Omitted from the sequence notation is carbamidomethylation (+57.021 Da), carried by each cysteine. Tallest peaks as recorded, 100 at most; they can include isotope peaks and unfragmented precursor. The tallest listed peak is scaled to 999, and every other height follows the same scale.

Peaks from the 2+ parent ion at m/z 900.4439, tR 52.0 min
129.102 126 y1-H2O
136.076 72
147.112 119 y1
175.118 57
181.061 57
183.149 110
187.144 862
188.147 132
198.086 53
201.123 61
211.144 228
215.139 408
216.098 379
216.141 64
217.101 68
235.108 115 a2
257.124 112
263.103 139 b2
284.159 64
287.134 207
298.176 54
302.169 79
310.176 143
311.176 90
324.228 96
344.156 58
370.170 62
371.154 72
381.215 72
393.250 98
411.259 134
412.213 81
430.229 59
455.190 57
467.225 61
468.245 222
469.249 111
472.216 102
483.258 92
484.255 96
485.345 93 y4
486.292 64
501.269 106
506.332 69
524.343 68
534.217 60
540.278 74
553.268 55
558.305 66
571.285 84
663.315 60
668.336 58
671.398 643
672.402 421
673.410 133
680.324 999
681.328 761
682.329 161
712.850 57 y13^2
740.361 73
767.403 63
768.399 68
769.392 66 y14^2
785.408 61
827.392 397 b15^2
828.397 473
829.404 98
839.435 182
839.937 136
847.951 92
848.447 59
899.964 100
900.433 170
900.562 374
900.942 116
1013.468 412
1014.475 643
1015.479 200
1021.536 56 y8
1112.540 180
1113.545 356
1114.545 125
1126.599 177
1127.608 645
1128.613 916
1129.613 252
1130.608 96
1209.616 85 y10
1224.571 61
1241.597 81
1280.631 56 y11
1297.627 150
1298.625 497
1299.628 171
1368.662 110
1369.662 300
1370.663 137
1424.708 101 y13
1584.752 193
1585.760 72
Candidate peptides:
1. DFIGSAGMCFTQPLKK	very likely
Molecular formula: C80H126N20O23S2; Theoretical neutral mass: 1798.8746 Da; Explained intensity: 8%; Backbone bonds with an ion: 7 of 15; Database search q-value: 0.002; Protein match: Endophilin-A (PSYICH_LOCUS141, A0A9P0CEV9); Position in protein: 131-146; Protein's organism: Psylliodes chrysocephalus; Neutral mass: 1798.873 Da; Order not shown by the fragments: D1-F2, G4-S5, G7-M8, C9-Q12, P13-K15

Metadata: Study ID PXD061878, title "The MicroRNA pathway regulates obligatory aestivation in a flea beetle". This one is from Psylliodes chrysocephalus. The sample: material: whole body, adult females (pool of 4). Cleavage enzyme: trypsin. Acquisition details: instrument Q Exactive, fragmentation HCD.